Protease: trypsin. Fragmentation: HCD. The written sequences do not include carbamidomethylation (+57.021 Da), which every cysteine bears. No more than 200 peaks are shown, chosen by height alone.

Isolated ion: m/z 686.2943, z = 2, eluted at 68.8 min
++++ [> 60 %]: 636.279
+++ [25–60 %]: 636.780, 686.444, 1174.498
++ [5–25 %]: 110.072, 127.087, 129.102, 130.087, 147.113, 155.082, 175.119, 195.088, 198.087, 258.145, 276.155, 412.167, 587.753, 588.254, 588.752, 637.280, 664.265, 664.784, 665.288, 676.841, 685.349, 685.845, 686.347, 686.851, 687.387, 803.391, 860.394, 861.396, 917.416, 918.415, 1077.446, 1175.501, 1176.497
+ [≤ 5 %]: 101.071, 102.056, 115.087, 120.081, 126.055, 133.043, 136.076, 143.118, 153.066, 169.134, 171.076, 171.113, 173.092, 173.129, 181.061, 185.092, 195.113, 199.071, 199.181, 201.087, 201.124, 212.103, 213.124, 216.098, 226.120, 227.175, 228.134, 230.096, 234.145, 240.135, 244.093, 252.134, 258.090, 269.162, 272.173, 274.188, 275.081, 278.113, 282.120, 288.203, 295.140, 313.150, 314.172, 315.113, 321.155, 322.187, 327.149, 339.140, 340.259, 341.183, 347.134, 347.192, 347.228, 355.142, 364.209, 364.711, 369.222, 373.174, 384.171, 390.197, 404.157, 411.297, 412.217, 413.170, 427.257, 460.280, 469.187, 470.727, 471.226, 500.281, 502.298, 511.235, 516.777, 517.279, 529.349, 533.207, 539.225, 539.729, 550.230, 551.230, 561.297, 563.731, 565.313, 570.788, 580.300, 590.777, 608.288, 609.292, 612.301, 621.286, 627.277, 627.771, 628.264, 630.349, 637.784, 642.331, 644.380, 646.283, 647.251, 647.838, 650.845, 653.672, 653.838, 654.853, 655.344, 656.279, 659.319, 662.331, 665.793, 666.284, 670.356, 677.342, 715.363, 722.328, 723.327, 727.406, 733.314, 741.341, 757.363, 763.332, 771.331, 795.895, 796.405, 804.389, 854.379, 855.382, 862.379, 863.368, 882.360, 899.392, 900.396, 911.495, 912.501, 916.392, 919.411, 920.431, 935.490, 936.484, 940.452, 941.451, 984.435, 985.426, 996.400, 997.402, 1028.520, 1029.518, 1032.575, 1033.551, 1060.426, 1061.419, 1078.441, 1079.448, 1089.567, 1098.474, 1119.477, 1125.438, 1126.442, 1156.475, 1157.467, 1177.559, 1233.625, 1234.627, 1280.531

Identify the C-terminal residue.
That is lysine (K).

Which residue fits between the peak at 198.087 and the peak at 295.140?
Difference 97.053, in line with proline (P) (residue mass 97.053).

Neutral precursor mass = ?
1370.574 Da, found by subtracting 1.00728 from the m/z and multiplying the difference by 2.

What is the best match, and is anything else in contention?
1. [Carbamyl]-GPPCGPVNCNEK 99%

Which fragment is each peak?
  102.056 imm. E
  127.087 int(GP-CO)
  129.102 y1-H2O
  130.087 y1-NH3
  133.043 imm. C(cam)
  147.113 y1
  155.082 int(GP)
  195.113 int(PP)
  198.087 b2
  216.098 int(NE-CO)
  230.096 int(PC-CO)
  244.093 int(NE)
  258.090 int(PC)
  258.145 y2-H2O
  275.081 int(NC)
  276.155 y2
  295.140 b3
  315.113 int(PCG)
  355.142 int(PPC)
  373.174 y3-NH3
  390.197 y3
  412.167 int(PPCG)
  413.170 int(PPCG) M+1
  511.235 int(PCGPV)
  533.207 y4-NH3
  539.225 y9^2+
  539.729 y9^2+ M+1
  550.230 y4
  551.230 y4 M+1
  587.753 y10^2+
  588.254 y10^2+ M+1
  588.752 y10^2+ M+2
  608.288 int(PPCGPV)
  609.292 int(PPCGPV) M+1
  627.277 y11-H2O^2+
  627.771 y11-NH3^2+
  636.279 y11^2+
  636.780 y11^2+ M+1
  637.280 y11^2+ M+2
  637.784 y11^2+ M+3
  647.251 y5-NH3
  860.394 y7
  861.396 y7 M+1
  900.396 y8-NH3
  917.416 y8
  918.415 y8 M+1
  919.411 y8 M+2
  1060.426 y9-NH3
  1077.446 y9
  1078.441 y9 M+1
  1079.448 y9 M+2
  1157.467 y10-NH3
  1174.498 y10
  1175.501 y10 M+1
  1176.497 y10 M+2